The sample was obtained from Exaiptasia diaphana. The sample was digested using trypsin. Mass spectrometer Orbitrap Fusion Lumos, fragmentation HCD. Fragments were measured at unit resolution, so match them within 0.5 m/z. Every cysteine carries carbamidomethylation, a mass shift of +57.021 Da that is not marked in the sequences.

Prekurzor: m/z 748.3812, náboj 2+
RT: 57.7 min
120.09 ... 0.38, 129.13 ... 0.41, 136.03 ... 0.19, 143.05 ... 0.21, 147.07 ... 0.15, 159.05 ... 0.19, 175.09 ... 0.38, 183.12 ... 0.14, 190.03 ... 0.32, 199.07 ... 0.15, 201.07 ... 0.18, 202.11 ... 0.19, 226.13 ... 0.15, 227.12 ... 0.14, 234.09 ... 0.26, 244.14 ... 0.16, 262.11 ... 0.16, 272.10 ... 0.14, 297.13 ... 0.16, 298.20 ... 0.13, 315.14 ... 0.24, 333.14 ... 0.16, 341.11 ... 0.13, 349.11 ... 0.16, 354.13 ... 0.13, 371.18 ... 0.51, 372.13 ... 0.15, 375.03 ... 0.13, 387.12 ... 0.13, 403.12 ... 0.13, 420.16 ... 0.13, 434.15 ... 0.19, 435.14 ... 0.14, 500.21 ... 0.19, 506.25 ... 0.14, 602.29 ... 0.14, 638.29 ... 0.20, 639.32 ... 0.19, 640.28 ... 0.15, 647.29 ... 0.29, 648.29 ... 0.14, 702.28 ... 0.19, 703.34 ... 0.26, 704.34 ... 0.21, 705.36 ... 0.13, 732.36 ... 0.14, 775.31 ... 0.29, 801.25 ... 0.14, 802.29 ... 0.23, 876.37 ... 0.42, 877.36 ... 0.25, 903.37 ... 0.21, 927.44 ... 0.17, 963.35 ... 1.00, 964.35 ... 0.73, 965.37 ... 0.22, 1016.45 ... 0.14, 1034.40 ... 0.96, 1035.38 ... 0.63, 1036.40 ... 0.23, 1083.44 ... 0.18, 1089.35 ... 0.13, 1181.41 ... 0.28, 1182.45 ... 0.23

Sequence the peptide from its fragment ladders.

The precursor m/z of 748.3812 at charge 2+ translates to a neutral mass of 1494.748 Da.

y fragments, read from the C-terminus, starting with one water and one proton (19.018):
y1 175.09: +156.07 = R
y3 371.18: +196.09 = a gap that fits P + V (order open)
y4 500.21: +129.03 = E
y5 647.29: +147.08 = F
y6 775.31: +128.02 = K/Q
y7 876.37: +101.06 = T
y8 963.35: +86.98 = S
y9 1034.40: +71.05 = A
y10 1181.41: +147.01 = F
From the end of the y ladder to the whole peptide (MH+): 314.35 = a gap that fits K/Q + W (order open)

The b series is read from the N-terminus and starts from a proton (1.007):
b2 201.07: +200.06 = a gap that fits A + E, or L/I + S, or T + V (order open)
b3 315.14: +114.07 = N

Together the steps give [200.06 Da]NFAST(K/Q)FE[196.09 Da]R, with each open stretch written as its mass.

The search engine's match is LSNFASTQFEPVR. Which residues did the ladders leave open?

LS accounts for the 200.06 gap (calc. 200.116).
PV accounts for the 196.09 gap (calc. 196.121).
Total: 1494.747 Da calculated, 1494.748 Da from the precursor.

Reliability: 99%
Peak annotations: 120.09 imm. F, 175.09 y1, 183.12 b2-H2O, 201.07 b2, 297.13 b3-H2O, 315.14 b3, 354.13 y3-NH3, 371.18 y3, 372.13 y3 isotope, 434.15 a4, 500.21 y4, 602.29 b6-H2O, 647.29 y5, 703.34 b7-H2O, 775.31 y6, 876.37 y7, 877.36 y7 isotope, 963.35 y8, 964.35 y8 isotope, 1016.45 y9-H2O, 1034.40 y9, 1035.38 y9 isotope, 1181.41 y10, 1182.45 y10 isotope